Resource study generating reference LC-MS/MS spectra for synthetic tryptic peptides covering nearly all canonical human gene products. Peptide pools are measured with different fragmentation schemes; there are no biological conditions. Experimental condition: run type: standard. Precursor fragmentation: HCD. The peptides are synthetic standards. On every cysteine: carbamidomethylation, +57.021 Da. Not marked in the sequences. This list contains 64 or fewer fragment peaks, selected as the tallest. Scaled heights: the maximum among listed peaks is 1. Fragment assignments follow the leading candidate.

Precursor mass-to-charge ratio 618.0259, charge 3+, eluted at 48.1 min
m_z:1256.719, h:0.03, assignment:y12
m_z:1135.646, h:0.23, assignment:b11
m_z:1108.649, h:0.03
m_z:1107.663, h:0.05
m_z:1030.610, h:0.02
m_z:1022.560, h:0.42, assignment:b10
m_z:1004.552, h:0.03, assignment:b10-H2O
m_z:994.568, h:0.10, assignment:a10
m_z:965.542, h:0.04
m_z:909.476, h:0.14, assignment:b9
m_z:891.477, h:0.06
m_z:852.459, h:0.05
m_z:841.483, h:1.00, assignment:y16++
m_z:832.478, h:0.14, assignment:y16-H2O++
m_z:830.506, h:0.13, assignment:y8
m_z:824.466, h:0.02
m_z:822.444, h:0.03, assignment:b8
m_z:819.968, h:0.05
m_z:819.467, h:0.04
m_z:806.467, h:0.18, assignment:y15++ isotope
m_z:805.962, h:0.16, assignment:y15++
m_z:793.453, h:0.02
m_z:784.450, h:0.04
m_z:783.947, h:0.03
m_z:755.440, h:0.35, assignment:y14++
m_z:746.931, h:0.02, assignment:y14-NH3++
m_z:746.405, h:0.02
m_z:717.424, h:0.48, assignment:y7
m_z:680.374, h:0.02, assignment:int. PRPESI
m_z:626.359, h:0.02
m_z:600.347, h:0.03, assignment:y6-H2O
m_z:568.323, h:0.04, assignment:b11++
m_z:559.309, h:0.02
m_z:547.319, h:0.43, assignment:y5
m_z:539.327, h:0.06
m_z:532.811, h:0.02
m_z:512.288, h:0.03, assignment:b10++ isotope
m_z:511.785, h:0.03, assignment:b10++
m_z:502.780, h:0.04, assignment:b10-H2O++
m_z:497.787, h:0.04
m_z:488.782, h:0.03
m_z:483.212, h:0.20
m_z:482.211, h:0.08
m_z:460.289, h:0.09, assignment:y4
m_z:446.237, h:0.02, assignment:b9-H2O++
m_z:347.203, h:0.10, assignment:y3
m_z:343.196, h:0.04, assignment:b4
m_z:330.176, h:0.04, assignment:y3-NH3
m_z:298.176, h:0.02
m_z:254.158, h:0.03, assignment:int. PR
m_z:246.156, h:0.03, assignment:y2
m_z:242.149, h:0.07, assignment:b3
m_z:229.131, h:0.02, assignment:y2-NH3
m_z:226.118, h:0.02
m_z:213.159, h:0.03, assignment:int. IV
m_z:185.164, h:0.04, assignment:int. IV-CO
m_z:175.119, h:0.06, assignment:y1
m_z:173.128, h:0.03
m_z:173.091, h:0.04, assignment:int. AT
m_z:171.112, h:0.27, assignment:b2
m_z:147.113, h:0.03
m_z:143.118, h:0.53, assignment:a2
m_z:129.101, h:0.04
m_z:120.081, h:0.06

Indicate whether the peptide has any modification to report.
No, there is none to report.

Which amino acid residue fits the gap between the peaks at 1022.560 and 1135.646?
Taking the difference yields 113.086, in agreement with leucine or isoleucine (L/I), residue mass 113.084.

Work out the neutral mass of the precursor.
The expression (m/z − 1.00728) × 3 evaluates to 1851.056 Da.

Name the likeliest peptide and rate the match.
AVATPRPESIIVASITAR
P(correct): 99%
Close rivals: none in contention

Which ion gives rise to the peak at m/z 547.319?
m/z 547.319 corresponds to y5, i.e. the last 5 residues (SITAR), charge 1+.